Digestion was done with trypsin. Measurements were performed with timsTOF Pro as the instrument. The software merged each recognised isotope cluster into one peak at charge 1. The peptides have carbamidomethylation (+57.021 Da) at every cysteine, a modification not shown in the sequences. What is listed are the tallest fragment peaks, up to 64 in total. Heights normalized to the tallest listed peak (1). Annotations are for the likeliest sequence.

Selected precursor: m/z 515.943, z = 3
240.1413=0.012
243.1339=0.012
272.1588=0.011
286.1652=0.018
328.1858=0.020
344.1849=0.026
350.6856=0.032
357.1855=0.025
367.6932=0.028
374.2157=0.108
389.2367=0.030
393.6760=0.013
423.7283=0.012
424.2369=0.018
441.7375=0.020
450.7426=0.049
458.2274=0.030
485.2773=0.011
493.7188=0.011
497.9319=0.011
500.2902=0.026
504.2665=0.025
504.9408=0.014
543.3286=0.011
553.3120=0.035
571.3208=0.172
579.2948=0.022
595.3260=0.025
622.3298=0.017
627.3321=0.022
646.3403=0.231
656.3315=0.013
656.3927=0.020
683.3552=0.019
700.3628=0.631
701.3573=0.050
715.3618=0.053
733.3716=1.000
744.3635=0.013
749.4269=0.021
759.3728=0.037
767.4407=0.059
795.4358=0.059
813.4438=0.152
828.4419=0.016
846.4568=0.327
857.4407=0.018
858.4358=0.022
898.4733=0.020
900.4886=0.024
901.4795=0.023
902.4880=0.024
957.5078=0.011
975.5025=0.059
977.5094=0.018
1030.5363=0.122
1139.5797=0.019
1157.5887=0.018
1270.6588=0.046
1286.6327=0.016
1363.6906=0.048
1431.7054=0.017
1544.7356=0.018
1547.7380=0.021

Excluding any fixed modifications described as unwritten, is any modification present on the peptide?
Yes. Present: hydroxyisobutyrylation on K4.

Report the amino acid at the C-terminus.
It is lysine (K).

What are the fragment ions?
y3 +IEK 389.2367; y5 +EQ 646.3403; y6 +S 733.3716; y7 +L 846.4568; y7^2+ 423.7283; y8 +E 975.5025; y9^2+ +K[+86.0368] 595.3260; b3 +RAE 357.1855; b4 +K[+86.0368] 571.3208; b4^2+ 286.1652; b5 +E 700.3628; b5^2+ 350.6856; b6 +L 813.4438; b7 +S 900.4886; b7^2+ 450.7426; b9 +EQ 1157.5887; b9^2+ 579.2948; b10 +I 1270.6588; y6-18 715.3618; y7-18 828.4419; y8-18 957.5078; b4-18 553.3120; b6-18 795.4358; b7-18^2+ 441.7375; b9-18 1139.5797; b10-17^2+ 627.3321; a4 543.3286; int(EL) 243.1339; int(LSEQ) 458.2274

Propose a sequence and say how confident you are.
RAEK[+86.0368]ELSEQIEK
P(correct): 90%
Lower-ranked matches: none found